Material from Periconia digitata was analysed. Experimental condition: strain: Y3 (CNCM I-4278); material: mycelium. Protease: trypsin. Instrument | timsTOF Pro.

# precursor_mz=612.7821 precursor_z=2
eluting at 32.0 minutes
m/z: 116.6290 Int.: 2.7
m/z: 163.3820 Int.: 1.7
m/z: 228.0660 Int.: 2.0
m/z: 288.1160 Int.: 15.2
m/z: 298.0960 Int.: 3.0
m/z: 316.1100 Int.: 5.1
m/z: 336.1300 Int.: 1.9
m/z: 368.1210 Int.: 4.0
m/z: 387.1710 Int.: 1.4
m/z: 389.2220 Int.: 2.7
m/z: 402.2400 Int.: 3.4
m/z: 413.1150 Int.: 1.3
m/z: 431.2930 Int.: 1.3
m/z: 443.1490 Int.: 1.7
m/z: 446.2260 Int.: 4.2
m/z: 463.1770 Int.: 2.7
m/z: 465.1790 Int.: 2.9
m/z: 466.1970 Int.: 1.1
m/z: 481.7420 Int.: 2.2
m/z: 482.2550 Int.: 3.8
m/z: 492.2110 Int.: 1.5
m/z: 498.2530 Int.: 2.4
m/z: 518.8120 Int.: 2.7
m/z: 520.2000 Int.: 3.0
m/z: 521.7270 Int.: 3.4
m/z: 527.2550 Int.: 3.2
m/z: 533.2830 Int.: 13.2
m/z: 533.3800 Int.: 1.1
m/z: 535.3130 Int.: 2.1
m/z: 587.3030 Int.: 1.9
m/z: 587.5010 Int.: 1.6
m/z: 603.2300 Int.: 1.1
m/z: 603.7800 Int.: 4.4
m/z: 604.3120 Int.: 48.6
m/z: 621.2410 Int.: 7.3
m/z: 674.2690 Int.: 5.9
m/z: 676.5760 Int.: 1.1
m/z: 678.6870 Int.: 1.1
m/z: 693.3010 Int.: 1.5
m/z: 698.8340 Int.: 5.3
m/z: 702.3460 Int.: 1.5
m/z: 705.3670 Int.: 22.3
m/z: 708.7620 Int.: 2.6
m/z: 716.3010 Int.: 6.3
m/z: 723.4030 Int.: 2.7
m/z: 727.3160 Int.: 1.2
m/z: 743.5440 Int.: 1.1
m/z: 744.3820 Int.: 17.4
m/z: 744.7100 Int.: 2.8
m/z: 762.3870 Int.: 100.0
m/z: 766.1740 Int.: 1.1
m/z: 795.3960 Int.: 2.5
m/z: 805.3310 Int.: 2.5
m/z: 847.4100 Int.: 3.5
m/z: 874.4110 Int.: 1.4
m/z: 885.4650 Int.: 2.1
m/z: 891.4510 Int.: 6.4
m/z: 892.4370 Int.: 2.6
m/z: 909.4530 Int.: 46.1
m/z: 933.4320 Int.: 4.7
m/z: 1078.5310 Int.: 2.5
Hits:
  [Acetyl]-SDAFGTAMINR - 99%
Modified residues: acetylation on the N-terminus
Calculated monoisotopic mass: 1223.5605 Da
Intensity explained: 77%
Cleavages seen: 6 of 10
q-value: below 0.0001
Source protein: SH3 domain-containing protein (PDIGIT_LOCUS3323, A0A9W4U6P5)
Position in protein: 2-12
Organism: Periconia digitata
Order not shown by the fragments: S1-A3, I9-R11
What each peak is:
| m/z | ion |
|---|---|
| 288.1160 | a3 |
| 298.0960 | b3-H2O |
| 316.1100 | b3 |
| 402.2400 | y3 |
| 446.2260 | y8-H2O++ |
| 463.1770 | b4 |
| 481.7420 | y9-H2O++ |
| 520.2000 | b5 |
| 533.2830 | y4 |
| 587.3030 | y5-NH3 |
| 603.2300 | b6-H2O |
| 603.7800 | precursor-H2O++ |
| 604.3120 | y5 |
| 621.2410 | b6 |
| 674.2690 | b7-H2O |
| 705.3670 | y6 |
| 744.3820 | y7-H2O |
| 762.3870 | y7 |
| 891.4510 | y8-H2O |
| 892.4370 | y8-NH3 |
| 909.4530 | y8 |